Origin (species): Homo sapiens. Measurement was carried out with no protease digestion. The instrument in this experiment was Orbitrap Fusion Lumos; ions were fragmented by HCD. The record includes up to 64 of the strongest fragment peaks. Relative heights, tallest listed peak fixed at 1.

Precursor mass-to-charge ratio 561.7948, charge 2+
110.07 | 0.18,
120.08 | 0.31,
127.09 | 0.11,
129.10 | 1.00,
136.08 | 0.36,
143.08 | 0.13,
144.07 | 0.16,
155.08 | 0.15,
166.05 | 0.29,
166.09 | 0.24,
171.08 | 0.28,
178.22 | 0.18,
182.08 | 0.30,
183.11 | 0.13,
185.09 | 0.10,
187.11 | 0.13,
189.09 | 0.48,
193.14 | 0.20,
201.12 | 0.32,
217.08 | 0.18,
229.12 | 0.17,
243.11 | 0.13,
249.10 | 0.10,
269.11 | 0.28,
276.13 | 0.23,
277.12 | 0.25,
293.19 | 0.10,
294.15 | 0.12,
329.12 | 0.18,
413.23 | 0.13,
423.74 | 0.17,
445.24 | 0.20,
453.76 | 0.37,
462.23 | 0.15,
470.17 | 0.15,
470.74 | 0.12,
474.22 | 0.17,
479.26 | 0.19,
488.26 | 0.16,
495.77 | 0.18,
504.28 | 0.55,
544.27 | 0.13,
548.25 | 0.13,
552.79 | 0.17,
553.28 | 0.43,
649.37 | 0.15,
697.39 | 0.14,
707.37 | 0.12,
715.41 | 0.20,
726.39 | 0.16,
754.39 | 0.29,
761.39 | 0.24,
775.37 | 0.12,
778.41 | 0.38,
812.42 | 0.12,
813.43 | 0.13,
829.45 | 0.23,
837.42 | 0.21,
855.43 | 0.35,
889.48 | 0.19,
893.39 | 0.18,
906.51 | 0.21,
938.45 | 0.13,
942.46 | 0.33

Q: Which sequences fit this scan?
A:
  DTKEKINQF (prob. 99%)

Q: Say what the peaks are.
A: 166.09 = y1 | 294.15 = y2 | 649.37 = y5 | 778.41 = y6 | 906.51 = y7 | 453.76 = y7 2+ | 504.28 = y8 2+ | 217.08 = b2 | 474.22 = b4 | 715.41 = b6 | 829.45 = b7 | 479.26 = b8 2+ | 276.13 = y2-H2O | 277.12 = y2-NH3 | 761.39 = y6-NH3 | 889.48 = y7-NH3 | 445.24 = y7-NH3 2+ | 495.77 = y8-NH3 2+ | 697.39 = b6-H2O | 812.42 = b7-NH3 | 470.74 = b8-NH3 2+ | 189.09 = a2 | 552.79 = precursor-H2O 2+ | 553.28 = precursor-NH3 2+ | 243.11 = NQ internal | 120.08 = imm. F